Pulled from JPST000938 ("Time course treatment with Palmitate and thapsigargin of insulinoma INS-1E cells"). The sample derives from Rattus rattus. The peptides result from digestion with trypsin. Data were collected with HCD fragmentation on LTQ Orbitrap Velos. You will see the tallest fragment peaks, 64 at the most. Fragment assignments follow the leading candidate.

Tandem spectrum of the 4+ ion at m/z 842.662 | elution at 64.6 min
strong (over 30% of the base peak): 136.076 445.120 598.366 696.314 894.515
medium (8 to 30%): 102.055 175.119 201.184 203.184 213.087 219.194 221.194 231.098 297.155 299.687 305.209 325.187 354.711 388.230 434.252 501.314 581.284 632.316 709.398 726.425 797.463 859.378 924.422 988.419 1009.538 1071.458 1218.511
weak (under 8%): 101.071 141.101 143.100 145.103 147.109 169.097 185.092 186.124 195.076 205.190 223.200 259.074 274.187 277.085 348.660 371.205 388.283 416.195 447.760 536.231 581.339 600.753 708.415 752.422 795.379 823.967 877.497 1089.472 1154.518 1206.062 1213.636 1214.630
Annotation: 101.071 (Q immonium) | 102.055 (E immonium) | 136.076 (Y immonium) | 141.101 (int(PA-CO)) | 169.097 (int(PA)) | 175.119 (y1) | 185.092 (int(DP-CO)) | 213.087 (int(DP)) | 231.098 (int(ET)) | 259.074 (int(EM[Oxidation]-H2O)) | 274.187 (y2) | 277.085 (int(EM[Oxidation])) | 297.155 (int(PAQ)) | 299.687 (y5++) | 305.209 (cleaved tag) | 325.187 (int(PLN)) | 371.205 (y3-NH3) | 388.230 (y3) | 434.252 (b1) | 447.760 (y8++) | 501.314 (y4) | 581.284 (b2) | 581.339 (y5-NH3) | 598.366 (y5) | 632.316 (b3-CH4SO) | 696.314 (b3) | 709.398 (y6-NH3) | 726.425 (y6) | 752.422 (int(K[iTRAQ8plex]GFD)) | 795.379 (b4-CH4SO) | 797.463 (y7) | 859.378 (b4) | 894.515 (y8) | 924.422 (b5-CH4SO) | 988.419 (b5) | 1009.538 (y9) | 1071.458 (b6-H2O) | 1089.472 (b6) | 1154.518 (b7-CH4SO) | 1213.636 (y11) | 1214.630 (y11 isotope) | 1218.511 (b7)
Hits:
- [iTRAQ8plex]-EM[Oxidation]DYETEVEM[Oxidation]EK[iTRAQ8plex]GFDPAQPLNVR, secure
Modifications: an iTRAQ 8-plex tag on the N-terminus, oxidation on M2, oxidation on M10 and an iTRAQ 8-plex tag on K12 | Calculated monoisotopic mass: 3366.6209 Da